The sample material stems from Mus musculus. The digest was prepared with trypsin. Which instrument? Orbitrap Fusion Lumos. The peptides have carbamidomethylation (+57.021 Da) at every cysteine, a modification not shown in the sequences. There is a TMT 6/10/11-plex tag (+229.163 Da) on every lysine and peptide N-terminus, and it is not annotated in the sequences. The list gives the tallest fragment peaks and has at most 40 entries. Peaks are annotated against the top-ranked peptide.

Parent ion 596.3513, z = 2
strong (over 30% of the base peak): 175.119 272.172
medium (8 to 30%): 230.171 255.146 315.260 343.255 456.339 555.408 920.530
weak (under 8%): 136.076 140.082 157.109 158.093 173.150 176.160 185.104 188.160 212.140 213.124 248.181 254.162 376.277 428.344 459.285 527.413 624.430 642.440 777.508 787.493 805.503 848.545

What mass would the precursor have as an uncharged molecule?
It is 1190.688 Da, since (m/z − 1.00728) × 2 gives that value.

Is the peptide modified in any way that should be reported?
No, there is none to report.

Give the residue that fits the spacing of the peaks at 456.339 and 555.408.
The two peaks differ by 99.069; this matches valine (V), residue mass 99.068.

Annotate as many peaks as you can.
175.119	y1 +R
272.172	y2 +P
343.255	b1 +L
456.339	b2 +L
555.408	b3 +V
642.440	b4 +S
805.503	b5 +Y
920.530	b6 +D
157.109	y1-H2O
158.093	y1-NH3
254.162	y2-H2O
255.146	y2-NH3
624.430	b4-H2O
787.493	b5-H2O
315.260	a1
428.344	a2
527.413	a3
777.508	a5
136.076	imm(Y)
230.171	whole tag

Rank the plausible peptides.
1. LLVSYDPR - 0.99

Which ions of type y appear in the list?
y1 and y2.

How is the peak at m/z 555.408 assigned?
m/z 555.408 is labelled b3, which refers to the first 3 residues (LLV), charge 1+.

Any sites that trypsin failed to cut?
Zero missed sites.

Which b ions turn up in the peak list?
b1, b2, b3, b4, b5 and b6.